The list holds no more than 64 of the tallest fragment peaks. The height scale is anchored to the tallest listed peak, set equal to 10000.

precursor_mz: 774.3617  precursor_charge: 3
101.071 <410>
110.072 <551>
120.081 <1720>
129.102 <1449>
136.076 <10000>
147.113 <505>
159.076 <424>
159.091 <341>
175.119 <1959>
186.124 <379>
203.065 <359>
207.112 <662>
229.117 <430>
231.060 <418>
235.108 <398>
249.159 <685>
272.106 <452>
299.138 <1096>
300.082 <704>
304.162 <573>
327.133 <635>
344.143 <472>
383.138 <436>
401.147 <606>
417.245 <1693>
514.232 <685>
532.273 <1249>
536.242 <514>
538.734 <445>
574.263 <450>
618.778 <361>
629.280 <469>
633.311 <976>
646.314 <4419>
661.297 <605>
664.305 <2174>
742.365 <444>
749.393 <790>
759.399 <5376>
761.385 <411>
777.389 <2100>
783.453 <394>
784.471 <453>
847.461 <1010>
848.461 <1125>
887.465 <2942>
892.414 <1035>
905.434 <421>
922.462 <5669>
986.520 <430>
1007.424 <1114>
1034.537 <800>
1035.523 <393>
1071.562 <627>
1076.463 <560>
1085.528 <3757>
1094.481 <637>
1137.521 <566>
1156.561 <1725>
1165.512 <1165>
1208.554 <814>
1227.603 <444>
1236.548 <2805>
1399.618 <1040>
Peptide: SREYQLN(+0.98)DSAAYYLNDLER
Confidence in the match: 99%
Lower-ranked matches: n/a
Modifications: deamidation on N7
Calculated monoisotopic mass: 2320.0608 Da
Mass error: +1.1 ppm
Matched intensity: 73%
Protein's organism: Mus musculus
Order not shown by the fragments: S1-Y4, D8-S9
Peak identities:
101.071 <410> Q immonium
110.072 <551> ?
120.081 <1720> ?
129.102 <1449> ?
136.076 <10000> Y immonium
147.113 <505> ?
159.076 <424> int. SA
159.091 <341> ?
175.119 <1959> y1
186.124 <379> ?
203.065 <359> int. DS
207.112 <662> int. AY-28
229.117 <430> int. LN(+0.98)
231.060 <418> int. N(+0.98)D
235.108 <398> int. AY
249.159 <685> ?
272.106 <452> ?
299.138 <1096> int. YY-28
300.082 <704> ?
304.162 <573> y2
327.133 <635> int. YY
344.143 <472> int. LN(+0.98)D
383.138 <436> ?
401.147 <606> ?
417.245 <1693> y3
514.232 <685> ?
532.273 <1249> y4
536.242 <514> b4
538.734 <445> b9-18^2
574.263 <450> ?
618.778 <361> b11^2
629.280 <469> ?
633.311 <976> ?
646.314 <4419> y5
661.297 <605> ?
664.305 <2174> b5
742.365 <444> ?
749.393 <790> a6
759.399 <5376> y6
761.385 <411> ?
777.389 <2100> b6
783.453 <394> ?
784.471 <453> ?
847.461 <1010> ?
848.461 <1125> ?
887.465 <2942> ?
892.414 <1035> b7
905.434 <421> y7-17
922.462 <5669> y7
986.520 <430> ?
1007.424 <1114> ?
1034.537 <800> ?
1035.523 <393> ?
1071.562 <627> ?
1076.463 <560> b9-18
1085.528 <3757> y8
1094.481 <637> b9
1137.521 <566> a10
1156.561 <1725> y9
1165.512 <1165> b10
1208.554 <814> a11
1227.603 <444> y10
1236.548 <2805> b11
1399.618 <1040> b12

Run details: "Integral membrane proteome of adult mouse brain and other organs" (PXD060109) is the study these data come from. The biological material was derived from Mus musculus. Conditions of this sample: genotype: wild type; material: spleen; extract: integral membrane fraction (carbonate-extracted); time: adult. Enzymatic digestion was performed using trypsin.